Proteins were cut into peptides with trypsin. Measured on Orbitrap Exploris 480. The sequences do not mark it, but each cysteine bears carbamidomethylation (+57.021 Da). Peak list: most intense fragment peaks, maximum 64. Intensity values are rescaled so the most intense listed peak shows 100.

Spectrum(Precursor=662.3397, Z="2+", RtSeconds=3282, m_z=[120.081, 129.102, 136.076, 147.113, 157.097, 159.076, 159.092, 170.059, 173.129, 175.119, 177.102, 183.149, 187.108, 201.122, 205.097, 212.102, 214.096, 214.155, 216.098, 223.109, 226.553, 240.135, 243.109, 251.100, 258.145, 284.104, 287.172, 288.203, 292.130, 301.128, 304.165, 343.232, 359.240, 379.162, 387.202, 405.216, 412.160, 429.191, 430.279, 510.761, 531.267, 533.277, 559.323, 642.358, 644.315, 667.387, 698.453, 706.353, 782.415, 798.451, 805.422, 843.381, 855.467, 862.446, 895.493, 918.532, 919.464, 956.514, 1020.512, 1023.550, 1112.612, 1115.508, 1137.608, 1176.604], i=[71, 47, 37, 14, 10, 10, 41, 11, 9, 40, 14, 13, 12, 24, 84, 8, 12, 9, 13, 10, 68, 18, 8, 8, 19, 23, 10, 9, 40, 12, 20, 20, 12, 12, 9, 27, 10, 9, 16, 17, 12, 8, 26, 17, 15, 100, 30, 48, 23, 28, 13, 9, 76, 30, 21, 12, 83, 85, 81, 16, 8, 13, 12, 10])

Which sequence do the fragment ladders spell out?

The precursor ion at m/z 662.3397 carries charge 2+, so its neutral mass is 1322.665 Da.

y series, reading in from the C-terminus, initial value water plus a proton (19.018):
y1 175.119: +156.101 = R
y2 288.203: +113.084 = L/I
y3 359.240: +71.037 = A
y4 430.279: +71.039 = A
y5 559.323: +129.044 = E
y6 706.353: +147.030 = M(+15.99)
y7 805.422: +99.069 = V
y8 862.446: +57.024 = G
y9 919.464: +57.018 = G
y10 1020.512: +101.048 = T
y ion 1176.604: +156.092 = a gap that could be R, or G + V
Last y -> MH+ (whole peptide): 147.07 = F

b series, N-terminal residue first, counted from a proton (1.007):
b2 205.097: +204.090 = a gap that could be F + G
b3 304.165: +99.068 = V
b4 405.216: +101.051 = T

From b 205.097, y 1176.604 and the neutral mass: 57.02 = G

Spectrum assigned to FGVTGGVM[Oxidation]EAALR (calc. 1322.665 Da). The ladders do not distinguish L from I.

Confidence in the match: firm
Fragment matches: imm. F (120.081) | y1+ (175.119) | a2+ (177.102) | b2+ (205.097) | internal-TGG (216.098) | internal-GVT-H2O (240.135) | internal-GVT (258.145) | y2+ (288.203) | b3+ (304.165) | y3+ (359.240) | b4-H2O+ (387.202) | b4+ (405.216) | y4+ (430.279) | y10++ (510.761) | y5+ (559.323) | y6-CH4SO+ (642.358) | y6+ (706.353) | y8-CH4SO+ (798.451) | y7+ (805.422) | y9-CH4SO+ (855.467) | y8+ (862.446) | y9+ (919.464) | y10-CH4SO+ (956.514) | y10+ (1020.512) | y12-CH4SO+ (1112.612) | y12+ (1176.604)